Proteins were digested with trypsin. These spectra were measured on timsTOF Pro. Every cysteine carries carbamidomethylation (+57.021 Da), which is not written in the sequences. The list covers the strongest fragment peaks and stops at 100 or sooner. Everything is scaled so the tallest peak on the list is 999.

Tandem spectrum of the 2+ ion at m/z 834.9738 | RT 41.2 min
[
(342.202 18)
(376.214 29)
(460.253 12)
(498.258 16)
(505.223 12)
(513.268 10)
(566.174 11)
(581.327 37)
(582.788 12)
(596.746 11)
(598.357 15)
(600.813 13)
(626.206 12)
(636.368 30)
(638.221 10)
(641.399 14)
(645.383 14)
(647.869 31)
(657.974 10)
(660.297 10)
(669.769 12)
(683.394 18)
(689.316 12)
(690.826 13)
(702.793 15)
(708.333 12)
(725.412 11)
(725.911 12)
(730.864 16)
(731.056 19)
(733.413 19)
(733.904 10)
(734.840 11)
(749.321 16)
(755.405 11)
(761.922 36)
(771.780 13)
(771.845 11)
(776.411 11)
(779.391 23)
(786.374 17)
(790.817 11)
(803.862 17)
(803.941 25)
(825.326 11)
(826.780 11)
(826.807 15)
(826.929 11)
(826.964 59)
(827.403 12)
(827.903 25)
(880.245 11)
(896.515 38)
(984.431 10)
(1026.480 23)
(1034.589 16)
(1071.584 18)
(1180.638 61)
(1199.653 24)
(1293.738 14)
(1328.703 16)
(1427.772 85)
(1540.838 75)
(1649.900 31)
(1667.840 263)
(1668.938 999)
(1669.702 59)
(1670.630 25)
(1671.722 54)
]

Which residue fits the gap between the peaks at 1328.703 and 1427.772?
The separation is 99.069, consistent with valine (V) at residue mass 99.068.

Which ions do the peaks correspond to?
376.214 = y4, 636.368 = y6 +FI, 1071.584 = y10, 1199.653 = y11 +Q, 1328.703 = y12 +E, 1427.772 = y13 +V, 1540.838 = y14 +L, 598.357 = b5, 896.515 = b8 +ANL, 1180.638 = b10 +HF, 1293.738 = b11 +I, 733.413 = b13(2+) +AT, 761.922 = b14(2+) +G, 755.405 = y7-18, 581.327 = b5-17, 1668.938 = parent

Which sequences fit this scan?
KLVEQANLHFIATGK [highly likely, 90%]; or KLVEQANIHFIATGK [less likely, 5%]
The sequence fits with Ile and with Leu.

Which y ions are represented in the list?
y4, y6, y10, y11, y12, y13 and y14.

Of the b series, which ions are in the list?
b5, b8, b10, b11, b13 and b14.